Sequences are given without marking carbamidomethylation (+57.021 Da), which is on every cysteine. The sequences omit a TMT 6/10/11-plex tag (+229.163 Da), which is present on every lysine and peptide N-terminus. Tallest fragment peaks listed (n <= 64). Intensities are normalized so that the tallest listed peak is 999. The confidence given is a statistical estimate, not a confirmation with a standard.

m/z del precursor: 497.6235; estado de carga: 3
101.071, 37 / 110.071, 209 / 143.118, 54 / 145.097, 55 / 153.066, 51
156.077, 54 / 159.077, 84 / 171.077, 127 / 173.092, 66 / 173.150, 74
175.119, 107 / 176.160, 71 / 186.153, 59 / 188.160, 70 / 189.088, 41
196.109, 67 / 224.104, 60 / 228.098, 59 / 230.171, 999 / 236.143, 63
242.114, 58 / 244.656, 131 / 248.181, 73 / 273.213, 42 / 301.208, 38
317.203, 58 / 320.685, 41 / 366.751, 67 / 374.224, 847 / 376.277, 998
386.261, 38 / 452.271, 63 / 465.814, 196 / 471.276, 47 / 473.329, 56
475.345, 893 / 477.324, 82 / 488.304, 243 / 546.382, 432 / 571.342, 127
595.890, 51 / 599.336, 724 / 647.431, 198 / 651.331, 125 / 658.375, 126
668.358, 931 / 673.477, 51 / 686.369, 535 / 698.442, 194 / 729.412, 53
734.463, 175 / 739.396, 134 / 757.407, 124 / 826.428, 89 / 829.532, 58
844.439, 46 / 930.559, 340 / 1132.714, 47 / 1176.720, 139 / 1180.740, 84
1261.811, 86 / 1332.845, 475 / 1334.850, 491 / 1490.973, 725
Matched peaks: whole tag (230.171); y1 (376.277); b5-H2O (668.358); y2 (475.345); b2 (374.224); b4 (599.336); b5 (686.369); y3 (546.382); y4 (647.431); y5 (734.463); b6-H2O (739.396); int(ST-H2O) (171.077); a4 (571.342); a5 (658.375); b6 (757.407); b7-H2O (826.428); int(SA) (159.077); int(TA) (173.092); b1 (317.203); int(TA-CO) (145.097); a6 (729.412); b3 (471.276); b7 (844.439); int(ST) (189.088); immonium Q (101.071)
Best match: SGPQSASTAVK
Probability: 99%
Mods: only the fixed ones
Molecular formula: C58[13C]8H113N15[15N]2O21
Theoretical neutral mass: 1489.8506 Da
Backbone bonds with an ion: 10 of 10
Protein match: Death-inducer obliterator 1 (DIDO1, Q9BTC0)
Species: Homo sapiens
Precursor neutral mass: 1489.849 Da
Order not fixed by the main ion series: none

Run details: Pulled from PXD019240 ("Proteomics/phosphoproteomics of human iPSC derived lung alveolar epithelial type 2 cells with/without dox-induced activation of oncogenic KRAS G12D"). The sample material stems from Homo sapiens. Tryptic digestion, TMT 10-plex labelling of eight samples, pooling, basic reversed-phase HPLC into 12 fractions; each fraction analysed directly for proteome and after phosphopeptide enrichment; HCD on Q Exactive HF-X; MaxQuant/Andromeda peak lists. Sample details: strain: iPSC line with NKX2-1 GFP and SFTPC tdTomato reporters; material: iPSC-derived alveolar epithelial type 2 cells; genotype: doxycycline-inducible KRAS G12D in AAVS1; extract: whole proteome; tmt mix: doxycycline vs vehicle. Peptides were produced with trypsin as the protease. Note that the instrument was Q Exactive HF-X. Fragments with a clear isotope pattern were recalculated as singly charged ions.